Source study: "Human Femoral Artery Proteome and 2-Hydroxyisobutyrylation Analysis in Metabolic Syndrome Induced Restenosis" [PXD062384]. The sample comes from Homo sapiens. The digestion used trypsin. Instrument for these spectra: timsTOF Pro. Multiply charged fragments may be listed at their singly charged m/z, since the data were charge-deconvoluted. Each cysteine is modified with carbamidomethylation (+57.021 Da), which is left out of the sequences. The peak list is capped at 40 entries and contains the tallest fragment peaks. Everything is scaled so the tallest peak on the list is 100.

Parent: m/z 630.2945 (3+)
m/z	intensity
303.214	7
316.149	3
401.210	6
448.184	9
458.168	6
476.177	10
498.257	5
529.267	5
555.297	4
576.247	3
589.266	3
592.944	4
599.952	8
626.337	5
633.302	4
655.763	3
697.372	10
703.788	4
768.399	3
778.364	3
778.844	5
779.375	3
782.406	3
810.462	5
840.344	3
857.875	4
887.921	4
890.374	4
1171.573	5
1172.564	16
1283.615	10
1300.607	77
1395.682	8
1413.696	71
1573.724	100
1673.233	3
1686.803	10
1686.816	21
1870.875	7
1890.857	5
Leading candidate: N(deam)SLCIENSCIAAHDKR (leaning, 80%)
Observed mass: 1887.862 Da
Interpreted peaks:
- y(2), 303.21
- b(3), 316.15
- y(3)-NH3, 401.21
- a(4), 448.18
- b(4)-H2O, 458.17
- b(4), 476.18
- y(9)++, 529.27
- y(4), 555.30
- b(5), 589.27
- y(5), 626.34
- y(6), 697.37
- y(13)-H2O++, 778.36
- y(13)-NH3++, 778.84
- y(7), 810.46
- b(15)++, 857.88
- y(10), 1171.57
- y(11), 1300.61
- y(12)-H2O, 1395.68
- y(12), 1413.70
- y(13), 1573.72
- y(14), 1686.80